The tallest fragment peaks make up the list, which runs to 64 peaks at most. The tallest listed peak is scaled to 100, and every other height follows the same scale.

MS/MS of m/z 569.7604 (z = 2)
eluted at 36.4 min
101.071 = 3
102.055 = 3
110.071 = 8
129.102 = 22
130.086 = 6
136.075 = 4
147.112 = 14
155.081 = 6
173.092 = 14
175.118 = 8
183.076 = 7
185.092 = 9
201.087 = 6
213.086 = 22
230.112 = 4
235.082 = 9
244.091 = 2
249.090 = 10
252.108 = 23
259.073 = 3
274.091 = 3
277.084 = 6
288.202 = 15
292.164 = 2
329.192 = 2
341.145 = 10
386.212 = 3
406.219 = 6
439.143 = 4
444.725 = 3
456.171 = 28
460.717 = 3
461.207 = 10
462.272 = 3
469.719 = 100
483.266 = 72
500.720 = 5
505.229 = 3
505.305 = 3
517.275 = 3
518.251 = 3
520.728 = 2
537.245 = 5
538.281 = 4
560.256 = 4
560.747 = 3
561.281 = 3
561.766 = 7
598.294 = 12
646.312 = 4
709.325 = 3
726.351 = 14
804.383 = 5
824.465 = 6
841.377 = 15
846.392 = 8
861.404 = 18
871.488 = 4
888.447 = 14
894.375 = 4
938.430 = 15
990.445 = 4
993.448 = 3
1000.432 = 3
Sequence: EAPDQDPGGPR [99%]
Mods: none
Elemental formula: C46H71N15O19
Precursor mass error: +1.0 ppm
Share of listed intensity explained: 59%
Protein match: tRNA-dihydrouridine(20) synthase [NAD(P)+]-like (DUS2, Q9NX74)
Taxon: Homo sapiens
Precursor neutral mass: 1137.506 Da
Order not fixed by the main ion series: E1-A2, G9-P10
Fragment assignments:
  101.07 immonium Q
  102.06 a1
  155.08 internal PG
  173.09 a2
  175.12 y1
  183.08 b2-18
  185.09 internal PD-28
  201.09 b2
  213.09 internal PD
  244.09 internal DQ
  329.19 y3
  341.15 internal PDQ
  386.21 y4
  456.17 internal PDQD
  460.72 y9-18(2+)
  461.21 y9-17(2+)
  469.72 y9(2+)
  483.27 y5
  560.75 p-18(2+)
  598.29 y6
  709.33 y7-17
  726.35 y7
  841.38 y8
  938.43 y9

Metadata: In terms of species, the sample is from Homo sapiens. The sample: material: primary fallopian tube epithelial cells. The peptides result from digestion with trypsin. Fragment ions were generated by HCD.